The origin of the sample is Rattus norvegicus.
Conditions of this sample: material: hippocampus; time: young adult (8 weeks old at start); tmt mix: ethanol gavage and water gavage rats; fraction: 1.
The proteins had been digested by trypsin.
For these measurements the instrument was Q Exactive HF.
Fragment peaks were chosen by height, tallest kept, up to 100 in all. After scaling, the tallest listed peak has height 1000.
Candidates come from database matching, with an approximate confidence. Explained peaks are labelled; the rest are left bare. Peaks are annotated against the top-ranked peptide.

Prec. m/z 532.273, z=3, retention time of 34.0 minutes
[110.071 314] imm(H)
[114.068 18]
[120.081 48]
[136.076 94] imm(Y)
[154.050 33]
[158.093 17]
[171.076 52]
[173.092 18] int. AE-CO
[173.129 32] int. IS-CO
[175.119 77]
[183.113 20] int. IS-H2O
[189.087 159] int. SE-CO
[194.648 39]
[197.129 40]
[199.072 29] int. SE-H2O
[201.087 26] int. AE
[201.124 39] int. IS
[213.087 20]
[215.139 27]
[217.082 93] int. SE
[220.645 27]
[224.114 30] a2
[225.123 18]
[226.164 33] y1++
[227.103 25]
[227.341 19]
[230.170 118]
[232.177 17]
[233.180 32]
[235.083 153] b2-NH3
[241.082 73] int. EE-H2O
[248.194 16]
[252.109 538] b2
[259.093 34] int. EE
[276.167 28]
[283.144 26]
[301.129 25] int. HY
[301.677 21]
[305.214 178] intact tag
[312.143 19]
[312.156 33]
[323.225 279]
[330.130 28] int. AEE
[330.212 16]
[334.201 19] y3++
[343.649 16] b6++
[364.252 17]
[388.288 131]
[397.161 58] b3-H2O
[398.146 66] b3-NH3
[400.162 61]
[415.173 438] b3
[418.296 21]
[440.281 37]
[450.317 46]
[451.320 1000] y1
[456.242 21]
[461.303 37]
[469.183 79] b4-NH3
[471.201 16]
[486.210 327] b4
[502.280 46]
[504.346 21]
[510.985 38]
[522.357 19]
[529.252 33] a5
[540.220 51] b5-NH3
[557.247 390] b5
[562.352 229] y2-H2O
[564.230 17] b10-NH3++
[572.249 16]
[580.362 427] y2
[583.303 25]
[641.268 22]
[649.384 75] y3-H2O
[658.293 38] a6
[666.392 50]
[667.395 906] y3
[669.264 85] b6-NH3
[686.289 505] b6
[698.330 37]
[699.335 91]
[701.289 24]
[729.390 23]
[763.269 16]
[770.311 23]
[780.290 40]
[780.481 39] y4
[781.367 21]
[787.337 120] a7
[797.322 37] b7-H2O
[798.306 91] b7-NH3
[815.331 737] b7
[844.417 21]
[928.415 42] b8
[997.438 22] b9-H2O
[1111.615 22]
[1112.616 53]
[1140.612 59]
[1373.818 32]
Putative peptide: NHYAAEEISEK(tmtpro) - secure, 99%
PTMs: a TMTpro tag on K11
Bond coverage: 9 of 10
Source protein: Spectrin beta chain, non-erythrocytic 2 (Sptbn2, Q9QWN8)
Measured neutral mass: 1593.797 Da
Residues the ladder does not order: N1-H2